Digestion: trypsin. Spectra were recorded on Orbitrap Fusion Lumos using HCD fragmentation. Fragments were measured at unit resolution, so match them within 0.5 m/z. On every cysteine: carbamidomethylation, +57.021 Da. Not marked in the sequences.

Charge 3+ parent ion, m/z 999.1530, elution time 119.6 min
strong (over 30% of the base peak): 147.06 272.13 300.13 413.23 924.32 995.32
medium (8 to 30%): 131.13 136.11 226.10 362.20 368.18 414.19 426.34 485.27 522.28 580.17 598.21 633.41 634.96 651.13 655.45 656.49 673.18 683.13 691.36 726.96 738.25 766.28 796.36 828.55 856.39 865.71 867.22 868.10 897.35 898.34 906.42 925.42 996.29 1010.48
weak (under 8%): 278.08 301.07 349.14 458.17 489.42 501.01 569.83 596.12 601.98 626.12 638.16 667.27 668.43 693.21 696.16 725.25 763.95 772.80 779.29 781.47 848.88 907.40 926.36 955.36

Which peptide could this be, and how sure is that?
  WIIPQSATISNGLAGYGASLAGTDECSQK, 99%

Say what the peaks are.
147.06 -> y1, 362.20 -> y3, 522.28 -> y4, 651.13 -> y5, 766.28 -> y6, 867.22 -> y7, 924.32 -> y8, 995.32 -> y9, 598.21 -> y11(2+), 772.80 -> y15(2+), 300.13 -> b2, 413.23 -> b3, 725.25 -> b6, 796.36 -> b7, 897.35 -> b8, 1010.48 -> b9, 634.96 -> b12(2+), 726.96 -> b14(2+), 865.71 -> b17(2+), 779.29 -> b7-NH3, 272.13 -> a2, 136.11 -> immonium Y, 414.19 -> b3 isotope, 868.10 -> y7 isotope, 925.42 -> y8 isotope, 996.29 -> y9 isotope

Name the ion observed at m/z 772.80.
The peak at m/z 772.80 belongs to y15(2+), i.e. the last 15 residues (GYGASLAGTDECSQK), charge 2+.

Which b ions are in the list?
b2, b3, b6, b7, b8, b9, b12, b14 and b17.

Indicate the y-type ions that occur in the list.
y1, y3, y4, y5, y6, y7, y8, y9, y11 and y15.

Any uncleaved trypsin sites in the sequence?
It has none.